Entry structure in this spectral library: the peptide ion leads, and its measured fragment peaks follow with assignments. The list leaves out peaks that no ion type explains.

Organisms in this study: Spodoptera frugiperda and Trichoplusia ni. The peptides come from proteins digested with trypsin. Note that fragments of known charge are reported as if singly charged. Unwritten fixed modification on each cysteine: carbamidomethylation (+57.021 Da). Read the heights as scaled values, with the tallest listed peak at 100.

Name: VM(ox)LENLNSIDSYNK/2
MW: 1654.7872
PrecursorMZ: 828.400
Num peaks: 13
129.102 35 y1-H2O
136.076 30 imm(Y)
147.113 24 y1
183.113 21 b2-CH4SO
247.111 100 b2
261.156 34 y2
360.195 30 b3
424.217 16 y3
940.436 39 y8
1053.518 17 y9
1167.563 23 y10
1296.599 14 y11
1409.688 22 y12
Posterior probability: 98%

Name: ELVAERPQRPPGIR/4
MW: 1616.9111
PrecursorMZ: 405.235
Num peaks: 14
175.119 17 y1
215.139 14 a2
442.277 5 y4
539.330 16 y5
594.834 5 y10-NH3^2
920.544 18 y8
1059.617 7 y9-NH3
1076.644 13 y9
1205.686 10 y10
1258.704 4 y11-H2O
1259.696 14 y11-NH3
1276.723 100 y11
1375.792 56 y12
1488.876 3 y13
Posterior probability: 99%

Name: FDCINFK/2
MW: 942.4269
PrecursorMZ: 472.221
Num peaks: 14
120.081 100 imm(F)
129.102 17 y1-H2O
130.087 6 y1-NH3
133.043 6 imm(C(cam))
147.113 13 y1
235.108 9 a2
294.181 9 y2
388.164 5 int(CIN)
389.147 3 int(DCI)
391.199 5 y3-NH3
408.225 11 y3
521.308 4 y4
681.339 8 y5
796.365 8 y6
Posterior probability: 99%

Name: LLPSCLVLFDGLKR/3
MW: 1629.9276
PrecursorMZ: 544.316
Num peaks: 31
120.081 52 imm(F)
133.043 11 imm(C(cam))
157.097 19 int(PS-CO)
175.119 37 y1
185.092 15 int(PS)
185.165 13 int(LV-CO)
199.180 98 a2
213.159 8 int(LV)
227.175 23 b2
237.163 10 y4^2
246.127 15 int(CL-CO)
248.070 14 int(SC)
274.122 14 int(CL)
286.139 8 int(DGL)
303.213 8 y2
327.112 32 int(PSC-H2O)
345.122 39 int(PSC)
361.154 14 int(SCL)
373.189 12 int(CLV)
458.207 51 int(LPSC)
473.320 69 y4
557.273 27 int(PSCLV)
588.346 43 y5
670.357 11 int(PSCLVL)
735.414 84 y6
848.498 100 y7
947.566 60 y8
1060.652 26 y9
1220.685 21 y10
1307.712 31 y11
1404.769 28 y12
Posterior probability: 99%